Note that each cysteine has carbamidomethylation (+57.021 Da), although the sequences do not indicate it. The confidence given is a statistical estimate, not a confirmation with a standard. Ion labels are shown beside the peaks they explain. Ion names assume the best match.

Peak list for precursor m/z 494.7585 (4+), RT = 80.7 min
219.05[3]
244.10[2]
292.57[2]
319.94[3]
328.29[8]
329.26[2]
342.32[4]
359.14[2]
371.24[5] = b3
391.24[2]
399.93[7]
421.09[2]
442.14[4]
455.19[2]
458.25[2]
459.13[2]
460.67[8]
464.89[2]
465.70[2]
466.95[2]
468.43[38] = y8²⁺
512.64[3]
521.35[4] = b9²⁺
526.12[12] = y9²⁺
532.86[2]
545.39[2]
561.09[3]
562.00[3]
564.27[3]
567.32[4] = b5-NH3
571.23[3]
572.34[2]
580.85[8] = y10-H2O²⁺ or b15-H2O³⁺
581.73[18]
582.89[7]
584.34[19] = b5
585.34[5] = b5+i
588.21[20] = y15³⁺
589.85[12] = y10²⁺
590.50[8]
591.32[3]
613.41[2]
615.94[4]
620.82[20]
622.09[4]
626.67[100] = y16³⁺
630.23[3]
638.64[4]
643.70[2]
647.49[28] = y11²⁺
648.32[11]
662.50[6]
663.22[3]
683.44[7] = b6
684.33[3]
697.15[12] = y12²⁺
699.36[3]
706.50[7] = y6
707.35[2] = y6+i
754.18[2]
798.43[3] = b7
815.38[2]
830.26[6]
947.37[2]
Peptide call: VDRVNVDQDTKDMLKSL (99%)
PTMs: none
Elemental formula: C82H142N24O30S
Calculated mass: 1975.0044 Da
Error: +0.2 ppm
Explained intensity: 59%
Protein match: Small ribosomal subunit protein eS17A (rps1701, O42984)
Precursor neutral mass: 1975.005 Da
Residues whose order the peaks leave open: V4-N5, T10-K11, D12-L17

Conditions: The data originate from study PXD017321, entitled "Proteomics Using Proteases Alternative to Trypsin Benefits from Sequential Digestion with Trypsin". The material is from Schizosaccharomyces pombe OY26. Recorded for this sample: strain: oy26; material: whole cell lysate; extract: in-gel digest with GluC. The peptides come from proteins digested with Glu-C. Instrument: LTQ Orbitrap Elite (fragmentation by CID). Fragment m/z values are accurate only to about 0.5.